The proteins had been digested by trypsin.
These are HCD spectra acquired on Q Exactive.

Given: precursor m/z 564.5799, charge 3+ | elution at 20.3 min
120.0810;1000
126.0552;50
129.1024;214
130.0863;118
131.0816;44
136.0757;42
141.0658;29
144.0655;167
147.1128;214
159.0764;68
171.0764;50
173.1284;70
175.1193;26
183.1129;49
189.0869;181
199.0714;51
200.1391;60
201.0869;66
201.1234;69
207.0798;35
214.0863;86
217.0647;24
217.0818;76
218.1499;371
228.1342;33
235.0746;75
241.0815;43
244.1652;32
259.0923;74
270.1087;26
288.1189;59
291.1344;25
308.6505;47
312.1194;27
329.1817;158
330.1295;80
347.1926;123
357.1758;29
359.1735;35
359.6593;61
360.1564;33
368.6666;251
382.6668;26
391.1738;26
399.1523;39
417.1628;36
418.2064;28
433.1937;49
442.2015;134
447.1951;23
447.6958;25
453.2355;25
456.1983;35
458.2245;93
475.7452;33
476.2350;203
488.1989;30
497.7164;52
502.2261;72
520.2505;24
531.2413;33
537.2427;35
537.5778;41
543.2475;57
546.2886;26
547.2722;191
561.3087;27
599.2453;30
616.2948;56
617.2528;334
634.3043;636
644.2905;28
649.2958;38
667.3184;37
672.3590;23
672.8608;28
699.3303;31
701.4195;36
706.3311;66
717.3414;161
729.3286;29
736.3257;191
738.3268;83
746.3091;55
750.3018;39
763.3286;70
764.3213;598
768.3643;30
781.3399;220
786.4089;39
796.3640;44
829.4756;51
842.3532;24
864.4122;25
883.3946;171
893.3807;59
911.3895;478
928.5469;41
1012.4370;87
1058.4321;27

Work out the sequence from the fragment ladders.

The precursor has m/z 564.5799 and charge 3+, which gives a neutral mass of 1690.718 Da.

y series, read from the C-terminus, beginning at water plus a proton (19.018):
y1 147.1128: +128.0950 = K
y2 218.1499: +71.0371 = A
y3 347.1926: +129.0427 = E
y4 476.2350: +129.0424 = E
y5 547.2722: +71.0372 = A
y6 634.3043: +87.0321 = S
y7 781.3399: +147.0356 = M(+15.99)
MH+ - last y ion: 910.39 = unidentified residues

The b ladder begins at 1.007 (a proton) and is read from the N-terminus:
b2 217.0818: +216.0745 = a gap that may be D + T, or E + S (this step gives no order)
b4 502.2261: +285.1443 = a gap that may be E + R, or V + W (this step gives no order)
b5 617.2528: +115.0267 = D
b6 764.3213: +147.0685 = F
b7 911.3895: +147.0682 = F
b8 1058.4321: +147.0426 = M(+15.99)

What the steps support is (216.0745 Da)(285.1443 Da)DFFM[Oxidation]SAEEAK; they leave the rest open.

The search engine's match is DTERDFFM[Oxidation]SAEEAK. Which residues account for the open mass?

The gap of 216.0745 is DT, calculated 216.075.
The gap of 285.1443 is ER, calculated 285.144.
The whole peptide comes to 1690.714 Da, against 1690.718 measured.

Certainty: 99%
Peak labels:
m/z 120.0810: immonium F
m/z 129.1024: y1-H2O
m/z 130.0863: y1-NH3
m/z 131.0816: int. SA-CO
m/z 141.0658: int. SA-H2O
m/z 147.1128: y1
m/z 159.0764: int. SA
m/z 189.0869: a2
m/z 199.0714: b2-H2O
m/z 200.1391: y2-H2O
m/z 201.0869: int. AE
m/z 201.1234: y2-NH3
m/z 207.0798: int. M[Oxidation]S-CO
m/z 217.0647: int. M[Oxidation]S-H2O
m/z 217.0818: b2
m/z 218.1499: y2
m/z 235.0746: int. M[Oxidation]S
m/z 241.0815: int. EE-H2O
m/z 259.0923: int. EE
m/z 270.1087: int. SAE-H2O
m/z 288.1189: int. SAE
m/z 308.6505: y6-H2O++
m/z 312.1194: int. AEE-H2O
m/z 329.1817: y3-H2O
m/z 330.1295: int. AEE
m/z 347.1926: y3
m/z 359.1735: y7-CH4SO++
m/z 382.6668: b6++
m/z 391.1738: y7++
m/z 417.1628: int. SAEE
m/z 447.1951: b7-H2O++
m/z 447.6958: b7-H2O++ isotope
m/z 456.1983: b7++
m/z 458.2245: y4-H2O
m/z 476.2350: y4
m/z 502.2261: b4
m/z 543.2475: parent-CH4SO+++
m/z 547.2722: y5
m/z 599.2453: b5-H2O
m/z 616.2948: y6-H2O
m/z 617.2528: b5
m/z 634.3043: y6
m/z 706.3311: y12-CH4SO++
m/z 717.3414: y7-CH4SO
m/z 729.3286: y12-H2O++
m/z 736.3257: a6
m/z 738.3268: y12++
m/z 746.3091: b6-H2O
m/z 763.3286: y7-H2O
m/z 764.3213: b6
m/z 781.3399: y7
m/z 864.4122: y8-CH4SO
m/z 883.3946: a7
m/z 893.3807: b7-H2O
m/z 911.3895: b7
m/z 1058.4321: b8